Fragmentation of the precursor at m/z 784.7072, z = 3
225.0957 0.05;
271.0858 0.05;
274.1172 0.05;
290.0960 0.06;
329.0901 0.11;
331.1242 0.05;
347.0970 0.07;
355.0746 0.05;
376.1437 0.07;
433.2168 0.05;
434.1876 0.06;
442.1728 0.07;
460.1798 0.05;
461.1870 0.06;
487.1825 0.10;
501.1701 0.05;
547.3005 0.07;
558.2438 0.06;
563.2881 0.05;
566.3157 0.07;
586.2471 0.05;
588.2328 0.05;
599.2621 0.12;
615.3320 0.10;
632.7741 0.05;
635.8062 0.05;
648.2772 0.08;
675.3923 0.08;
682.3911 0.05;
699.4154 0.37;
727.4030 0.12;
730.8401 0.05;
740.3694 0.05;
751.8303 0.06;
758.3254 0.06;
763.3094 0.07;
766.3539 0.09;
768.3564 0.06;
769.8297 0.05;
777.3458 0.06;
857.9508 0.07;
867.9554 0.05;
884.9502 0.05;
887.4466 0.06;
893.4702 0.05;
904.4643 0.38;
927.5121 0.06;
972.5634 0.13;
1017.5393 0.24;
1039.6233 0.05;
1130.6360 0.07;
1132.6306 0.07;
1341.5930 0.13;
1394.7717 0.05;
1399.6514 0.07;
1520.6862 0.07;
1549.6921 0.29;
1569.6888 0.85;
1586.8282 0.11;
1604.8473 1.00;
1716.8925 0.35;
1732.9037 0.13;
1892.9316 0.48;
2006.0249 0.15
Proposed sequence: EGC(+57.02)IC(+57.02)QPDYVLLNDKC(+57.02)VLR
Est. probability: 99%
PTMs: carbamidomethylation on C3, carbamidomethylation on C5 and carbamidomethylation on C16; Calculated mass: 2351.1072 Da; Precursor error: -3.2 ppm; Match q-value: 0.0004; Residues the ladder does not order: E1-C3, P7-V10, N13-D14, C16-R19
Fragment ions: 1604.85 is y13, 1892.93 is y15, 904.46 is y7, 1017.54 is y8, 2006.02 is y16, 1732.90 is y14, 1586.83 is y13-H2O, 329.09 is b3-H2O, 675.39 is y5, 857.95 is y14-H2O++, 442.17 is b4-H2O, 547.30 is y4, 347.10 is b3, 1130.64 is y9, 887.45 is y7-NH3, 460.18 is b4

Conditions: Species sampled: Mus musculus. Experimental condition: material: sperm from caudal epididymis; time: 8 weeks old; multiplexed genotypes: Tmem232 knockout and wild type. Digestion of the proteins employed trypsin. The experiment used timsTOF Pro as its mass spectrometer. The peak lists were processed by MaxQuant, which moves fragments of known charge to their 1+ m/z.